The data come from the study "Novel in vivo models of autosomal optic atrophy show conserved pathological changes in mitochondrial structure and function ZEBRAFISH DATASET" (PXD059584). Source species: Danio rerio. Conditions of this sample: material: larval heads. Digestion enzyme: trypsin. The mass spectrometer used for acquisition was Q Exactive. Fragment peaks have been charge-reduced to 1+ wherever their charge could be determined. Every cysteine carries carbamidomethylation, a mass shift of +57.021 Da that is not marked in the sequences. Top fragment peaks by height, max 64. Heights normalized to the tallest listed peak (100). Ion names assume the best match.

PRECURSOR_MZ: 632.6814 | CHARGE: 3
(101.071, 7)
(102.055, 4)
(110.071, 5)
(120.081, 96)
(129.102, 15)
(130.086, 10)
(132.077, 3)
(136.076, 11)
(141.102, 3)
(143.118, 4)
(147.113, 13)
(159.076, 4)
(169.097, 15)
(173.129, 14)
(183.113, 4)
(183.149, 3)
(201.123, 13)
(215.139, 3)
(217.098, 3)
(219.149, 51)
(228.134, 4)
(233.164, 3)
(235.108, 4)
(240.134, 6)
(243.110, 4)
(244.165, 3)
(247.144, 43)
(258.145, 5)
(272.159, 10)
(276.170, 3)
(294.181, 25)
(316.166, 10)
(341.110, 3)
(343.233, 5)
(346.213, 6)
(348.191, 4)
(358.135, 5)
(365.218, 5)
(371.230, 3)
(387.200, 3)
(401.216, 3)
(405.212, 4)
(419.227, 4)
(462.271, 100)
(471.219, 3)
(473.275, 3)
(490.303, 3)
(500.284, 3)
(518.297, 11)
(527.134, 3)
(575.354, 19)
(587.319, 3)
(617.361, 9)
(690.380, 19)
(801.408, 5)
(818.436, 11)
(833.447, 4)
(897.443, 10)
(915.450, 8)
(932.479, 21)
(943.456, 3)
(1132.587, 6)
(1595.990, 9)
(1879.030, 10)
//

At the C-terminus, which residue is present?
It is lysine (K).

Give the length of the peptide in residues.
Number of residues: 17.

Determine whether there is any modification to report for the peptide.
No, there is none to report.

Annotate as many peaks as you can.
147.113 → y1 +K
294.181 → y2 +F
365.218 → y3 +A
183.113 → y3^2
462.271 → y4 +P
575.354 → y5 +I
690.380 → y6 +D
818.436 → y7 +Q
932.479 → y8 +N
1132.587 → y10 +SL
247.144 → b2 +VF
346.213 → b3 +V
617.361 → b6 +TGL
129.102 → y1-H2O
130.086 → y1-NH3
276.170 → y2-H2O
348.191 → y3-NH3
801.408 → y7-NH3
401.216 → y7-NH3^2
915.450 → y8-NH3
833.447 → b8-H2O
219.149 → a2
141.102 → int. PA-CO
159.076 → int. TG
169.097 → int. PA
173.129 → int. VT-CO
201.123 → int. VT
217.098 → int. FS-H2O
228.134 → int. LN
235.108 → int. FS
240.134 → int. VTG-H2O
243.110 → int. NQ
258.145 → int. VTG
272.159 → int. TGL
316.166 → int. PAF
358.135 → int. NQD
371.230 → int. VTGL
405.212 → int. FVTG
419.227 → int. TGLF
471.219 → int. LNQD
101.071 → imm Q
120.081 → imm F

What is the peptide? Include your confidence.
VFVTGLFSLNQDIPAFK, confident

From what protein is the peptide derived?
Exportin-1 (xpo1a, A0AC58FXK8), residues 996 to 1012.